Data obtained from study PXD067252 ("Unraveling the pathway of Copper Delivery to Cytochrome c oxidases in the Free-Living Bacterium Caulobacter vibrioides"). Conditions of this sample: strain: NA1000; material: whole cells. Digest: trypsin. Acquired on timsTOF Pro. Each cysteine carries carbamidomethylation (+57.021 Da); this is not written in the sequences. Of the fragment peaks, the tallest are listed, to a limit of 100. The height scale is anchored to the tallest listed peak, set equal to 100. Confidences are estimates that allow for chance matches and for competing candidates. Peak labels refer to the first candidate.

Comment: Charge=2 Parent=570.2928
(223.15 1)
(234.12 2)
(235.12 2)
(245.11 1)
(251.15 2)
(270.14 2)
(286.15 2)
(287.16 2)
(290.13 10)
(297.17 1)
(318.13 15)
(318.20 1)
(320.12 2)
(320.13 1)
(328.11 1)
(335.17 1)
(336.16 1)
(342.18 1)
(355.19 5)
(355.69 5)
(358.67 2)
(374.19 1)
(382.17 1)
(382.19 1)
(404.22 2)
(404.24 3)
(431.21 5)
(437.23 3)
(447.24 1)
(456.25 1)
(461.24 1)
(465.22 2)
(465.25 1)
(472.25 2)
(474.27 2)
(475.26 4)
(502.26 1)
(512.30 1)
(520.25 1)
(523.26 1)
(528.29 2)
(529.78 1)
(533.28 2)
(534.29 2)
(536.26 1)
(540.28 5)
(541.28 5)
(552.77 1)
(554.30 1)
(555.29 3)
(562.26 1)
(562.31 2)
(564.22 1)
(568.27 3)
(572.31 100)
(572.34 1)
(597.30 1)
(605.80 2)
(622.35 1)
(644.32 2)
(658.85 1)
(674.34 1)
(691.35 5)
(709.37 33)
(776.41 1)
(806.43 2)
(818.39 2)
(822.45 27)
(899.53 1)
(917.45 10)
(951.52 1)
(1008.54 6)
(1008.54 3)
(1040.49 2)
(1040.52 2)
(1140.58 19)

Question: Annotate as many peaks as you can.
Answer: {"y_3": 404.22, "y_4": 475.26, "y_5": 572.31, "y_6": 709.37, "y_6^2": 355.19, "y_7": 822.45, "y_8": 1008.54, "b_2": 318.13, "b_3": 431.21, "b_4": 568.27, "y_2-NH3": 286.15, "y_5-H2O": 554.30, "y_5-NH3": 555.29, "a_2": 290.13, "a_4": 540.28, "int(HP)": 235.12, "int(LH)": 251.15, "int(WLH)": 437.23}

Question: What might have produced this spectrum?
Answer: MWLHPATQR (prob. 99%)

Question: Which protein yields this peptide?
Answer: Coenzyme A biosynthesis bifunctional protein CoaBC (coaBC, A0A0H3CEG5), residues 126 to 134.

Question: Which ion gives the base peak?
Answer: m/z 572.31 is y_5: the last 5 residues (PATQR), charge 1+.